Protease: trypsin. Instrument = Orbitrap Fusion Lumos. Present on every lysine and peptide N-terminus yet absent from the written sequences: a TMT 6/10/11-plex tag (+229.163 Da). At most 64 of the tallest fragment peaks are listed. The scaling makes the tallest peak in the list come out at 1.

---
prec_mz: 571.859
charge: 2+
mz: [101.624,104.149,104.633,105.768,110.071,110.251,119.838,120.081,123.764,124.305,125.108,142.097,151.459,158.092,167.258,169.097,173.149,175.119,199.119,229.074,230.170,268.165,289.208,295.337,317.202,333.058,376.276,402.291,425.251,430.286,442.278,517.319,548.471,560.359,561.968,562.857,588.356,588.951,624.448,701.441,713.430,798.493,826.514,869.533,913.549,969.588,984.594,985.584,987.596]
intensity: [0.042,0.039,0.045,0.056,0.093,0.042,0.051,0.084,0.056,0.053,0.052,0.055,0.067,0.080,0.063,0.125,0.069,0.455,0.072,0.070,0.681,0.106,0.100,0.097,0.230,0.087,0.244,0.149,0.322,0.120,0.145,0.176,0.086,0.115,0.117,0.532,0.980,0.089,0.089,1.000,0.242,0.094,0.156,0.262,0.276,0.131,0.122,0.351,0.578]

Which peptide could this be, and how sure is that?
SLSALPAVR (firm, 99%)

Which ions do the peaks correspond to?
y(1)-17 = 158.09 | int PA = 169.10 | y(1) = 175.12 | whole tag = 230.17 | int PAV = 268.17 | a(1) = 289.21 | b(1) = 317.20 | a(2) = 402.29 | y(4)-17 = 425.25 | b(2) = 430.29 | y(4) = 442.28 | b(3) = 517.32 | a(4) = 560.36 | p-18^2+ = 562.86 | b(4) = 588.36 | b(5) = 701.44 | y(7) = 713.43 | b(6) = 798.49 | y(8) = 826.51 | b(7) = 869.53

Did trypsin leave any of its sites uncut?
Count: 0.

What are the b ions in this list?
b1, b2, b3, b4, b5, b6 and b7.